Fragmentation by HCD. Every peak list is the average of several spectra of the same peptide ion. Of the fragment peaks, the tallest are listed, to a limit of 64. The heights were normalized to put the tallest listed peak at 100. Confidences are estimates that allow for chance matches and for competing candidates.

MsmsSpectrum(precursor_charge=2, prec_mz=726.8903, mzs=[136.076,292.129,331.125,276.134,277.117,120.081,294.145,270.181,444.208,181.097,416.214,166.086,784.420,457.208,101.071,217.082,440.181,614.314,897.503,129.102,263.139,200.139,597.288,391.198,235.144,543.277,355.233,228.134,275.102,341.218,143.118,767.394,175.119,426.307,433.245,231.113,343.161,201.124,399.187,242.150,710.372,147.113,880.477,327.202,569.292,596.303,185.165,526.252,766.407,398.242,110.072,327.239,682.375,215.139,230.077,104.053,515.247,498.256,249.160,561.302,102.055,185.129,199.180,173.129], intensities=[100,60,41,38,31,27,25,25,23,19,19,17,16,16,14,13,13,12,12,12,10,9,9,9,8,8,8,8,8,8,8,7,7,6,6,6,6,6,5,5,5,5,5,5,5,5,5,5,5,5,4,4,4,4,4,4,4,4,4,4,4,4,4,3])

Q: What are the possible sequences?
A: TDNIVALGLVYQF
Probability: 99%

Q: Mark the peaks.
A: 166.086 (y1) | 294.145 (y2) | 457.208 (y3) | 217.082 (b2) | 331.125 (b3) | 444.208 (b4) | 543.277 (b5) | 614.314 (b6) | 784.420 (b8) | 897.503 (b9) | 276.134 (y2-H2O) | 277.117 (y2-NH3) | 440.181 (y3-NH3) | 526.252 (b5-NH3) | 596.303 (b6-H2O) | 597.288 (b6-NH3) | 710.372 (b7-NH3) | 766.407 (b8-H2O) | 767.394 (b8-NH3) | 880.477 (b9-NH3) | 416.214 (a4) | 185.129 (internal AL) | 200.139 (internal NI-CO) | 228.134 (internal NI) | 230.077 (internal DN) | 235.144 (internal VY-CO) | 242.150 (internal ALG) | 263.139 (internal VY) | 270.181 (internal GLV) | 292.129 (internal YQ) | 327.202 (internal NIV) | 341.218 (internal VALG) | 343.161 (internal DNI) | 355.233 (internal ALGL) | 391.198 (internal VYQ) | 398.242 (internal NIVA) | 433.245 (internal GLVY) | 101.071 (Imm-Q) | 120.081 (Imm-F) | 136.076 (Imm-Y)